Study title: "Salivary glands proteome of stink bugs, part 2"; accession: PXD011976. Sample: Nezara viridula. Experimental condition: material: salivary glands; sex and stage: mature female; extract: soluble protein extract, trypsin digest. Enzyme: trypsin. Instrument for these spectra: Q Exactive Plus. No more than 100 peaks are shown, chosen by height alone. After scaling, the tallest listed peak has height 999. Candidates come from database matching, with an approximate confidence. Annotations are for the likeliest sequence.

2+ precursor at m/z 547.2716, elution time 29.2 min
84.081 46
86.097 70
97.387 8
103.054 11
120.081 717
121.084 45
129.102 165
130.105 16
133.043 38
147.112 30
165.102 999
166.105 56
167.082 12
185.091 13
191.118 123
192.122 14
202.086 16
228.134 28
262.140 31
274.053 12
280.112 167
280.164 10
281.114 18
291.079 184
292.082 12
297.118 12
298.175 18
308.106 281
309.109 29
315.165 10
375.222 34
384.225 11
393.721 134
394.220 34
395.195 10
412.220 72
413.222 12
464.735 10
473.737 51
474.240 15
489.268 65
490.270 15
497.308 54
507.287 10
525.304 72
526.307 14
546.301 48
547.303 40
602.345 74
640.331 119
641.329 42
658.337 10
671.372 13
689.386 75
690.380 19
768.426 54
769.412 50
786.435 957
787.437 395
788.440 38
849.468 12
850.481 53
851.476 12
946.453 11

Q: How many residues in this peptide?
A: The peptide has 9 residues.

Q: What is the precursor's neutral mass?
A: Result 1092.529 Da; calc: (m/z − 1.00728) × 2.

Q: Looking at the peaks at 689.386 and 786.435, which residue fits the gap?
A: The gap is 97.049, which matches proline (P), residue mass 97.053.

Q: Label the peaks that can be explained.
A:
786.435	y(7)
120.081	Imm-F
787.437	y(7) M+1
308.106	b(2)
280.112	a(2)
129.102	y(1)-H2O
393.721	y(7)(2+)
640.331	internal-PSLNLD
689.386	y(6)
602.345	y(5)
412.220	internal-PSLN
525.304	internal-PSLNL
86.097	Imm-L/I
489.268	y(4)
768.426	y(7)-H2O
473.737	y(8)(2+)
769.412	y(7)-NH3
84.081	Imm-K-NH3
121.084	Imm-F M+1
641.329	internal-PSLNLD M+1
133.043	Imm-C(cam)
788.440	y(7) M+2
394.220	y(7)(2+) M+1
375.222	y(3)
262.140	y(2)
147.112	y(1)
309.109	b(2) M+1
228.134	internal-LN
281.114	a(2) M+1
298.175	internal-PSL
130.105	y(1)-H2O M+1
490.270	y(4) M+1
474.240	y(8)(2+) M+1
526.307	internal-PSLNL M+1
185.091	internal-PS
671.372	y(6)-H2O
167.082	internal-PS-H2O
413.222	internal-PSLN M+1
946.453	y(8)
464.735	y(8)-H2O(2+)
280.164	internal-PSL-H2O
315.165	internal-SLN

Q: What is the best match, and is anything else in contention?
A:
1) FC(+57.02)PSLNLDK: 99%

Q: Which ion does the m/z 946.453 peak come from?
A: That's y(8) at m/z 946.453, in other words the last 8 residues (CPSLNLDK), charge 1+.